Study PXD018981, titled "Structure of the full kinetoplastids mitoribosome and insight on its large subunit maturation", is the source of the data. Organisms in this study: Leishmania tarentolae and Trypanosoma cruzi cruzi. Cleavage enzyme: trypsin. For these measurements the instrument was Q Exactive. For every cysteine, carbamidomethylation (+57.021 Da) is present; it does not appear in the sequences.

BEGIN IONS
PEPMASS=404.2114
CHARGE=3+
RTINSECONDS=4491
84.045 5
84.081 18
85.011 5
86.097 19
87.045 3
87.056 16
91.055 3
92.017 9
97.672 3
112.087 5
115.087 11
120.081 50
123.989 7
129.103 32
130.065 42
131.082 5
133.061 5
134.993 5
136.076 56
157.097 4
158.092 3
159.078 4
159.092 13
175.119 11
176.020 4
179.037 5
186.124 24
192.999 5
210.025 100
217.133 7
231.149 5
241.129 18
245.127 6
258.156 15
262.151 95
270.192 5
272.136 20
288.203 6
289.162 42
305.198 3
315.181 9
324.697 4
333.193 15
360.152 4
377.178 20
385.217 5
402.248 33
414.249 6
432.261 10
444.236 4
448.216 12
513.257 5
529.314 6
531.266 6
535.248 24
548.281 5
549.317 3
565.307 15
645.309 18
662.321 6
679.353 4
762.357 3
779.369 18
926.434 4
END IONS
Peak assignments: 262.151 [y2], 120.081 [F immonium], 129.103 [a2], 535.248 [y5], 377.178 [y3], 84.081 [K-NH3 immonium], 779.369 [y7], 333.193 [internal-GKF], 448.216 [y4], 175.119 [y1], 432.261 [b4], 245.127 [y2-NH3], 529.314 [b5], 414.249 [b4-H2O], 112.087 [R-NH3 immonium], 157.097 [b2], 360.152 [y3-NH3], 926.434 [y8], 158.092 [y1-NH3]
Best hit: VGKFPFSAN[Deamidated]SR
How sure: almost certain, 99%
Modified residues: deamidation on N9
Formula: C55H83N15O16
Calculated mass: 1209.6142 Da
Mass error: -1.5 ppm
Explained intensity: 37%
Bonds covered: 9 of 10
From protein: Dihydrolipoyl dehydrogenase (LtaPh_3235200, A0A640KRD1)
Residues: 386-396
Precursor neutral mass: 1209.612 Da
Order not fixed by the main ion series: V1-G2